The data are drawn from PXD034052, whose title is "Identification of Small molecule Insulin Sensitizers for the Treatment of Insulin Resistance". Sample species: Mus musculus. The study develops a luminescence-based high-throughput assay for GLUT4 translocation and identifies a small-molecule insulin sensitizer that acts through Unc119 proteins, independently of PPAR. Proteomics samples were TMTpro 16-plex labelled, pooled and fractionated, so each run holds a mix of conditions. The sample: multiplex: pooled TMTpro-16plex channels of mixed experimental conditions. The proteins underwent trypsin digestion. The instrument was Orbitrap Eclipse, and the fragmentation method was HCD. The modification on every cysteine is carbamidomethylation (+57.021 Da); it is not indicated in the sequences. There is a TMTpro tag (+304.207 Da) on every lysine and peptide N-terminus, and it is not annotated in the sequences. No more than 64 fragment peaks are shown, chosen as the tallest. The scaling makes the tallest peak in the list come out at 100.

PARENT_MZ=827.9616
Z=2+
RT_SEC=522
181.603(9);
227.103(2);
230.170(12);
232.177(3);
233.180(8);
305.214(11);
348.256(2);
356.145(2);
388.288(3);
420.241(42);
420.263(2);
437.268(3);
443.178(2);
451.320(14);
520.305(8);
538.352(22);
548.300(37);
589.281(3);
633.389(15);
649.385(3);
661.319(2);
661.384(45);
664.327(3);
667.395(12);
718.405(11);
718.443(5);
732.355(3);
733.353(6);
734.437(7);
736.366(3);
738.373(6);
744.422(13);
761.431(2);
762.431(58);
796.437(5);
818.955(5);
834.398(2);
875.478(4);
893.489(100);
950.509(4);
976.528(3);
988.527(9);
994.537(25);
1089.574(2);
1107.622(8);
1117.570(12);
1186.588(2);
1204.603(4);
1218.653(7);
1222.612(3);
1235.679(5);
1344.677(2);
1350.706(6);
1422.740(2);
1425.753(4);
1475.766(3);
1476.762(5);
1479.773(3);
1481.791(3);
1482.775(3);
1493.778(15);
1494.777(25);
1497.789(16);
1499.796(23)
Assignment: DQLTPEESK
Est. probability: 99%
PTMs: only the fixed ones; Precursor mass error: +1.0 ppm; Protein match: Calumenin (Calu, O35887); Residues: 62-70; Specificity: one end was not made by the enzyme
Assignments:
y1 451.320
y2 538.352
y3 667.395
y4 796.437
y5 893.489
y6 994.537
y7 1107.622
y8 1235.679
b1 420.241
b2 548.300
b3 661.384
b4 762.431
b6 988.527
b7 1117.570
b8 1204.603
y3-H2O 649.385
y5-H2O 875.478
y6-H2O 976.528
y8-NH3 1218.653
b4-H2O 744.422
b8-H2O 1186.588
a2 520.305
a3 633.389
a4 734.437
a7 1089.574
precursor-H2O^2+ 818.955
int. PE 227.103
int. PEE 356.145
int. PEES 443.178
cleaved tag 305.214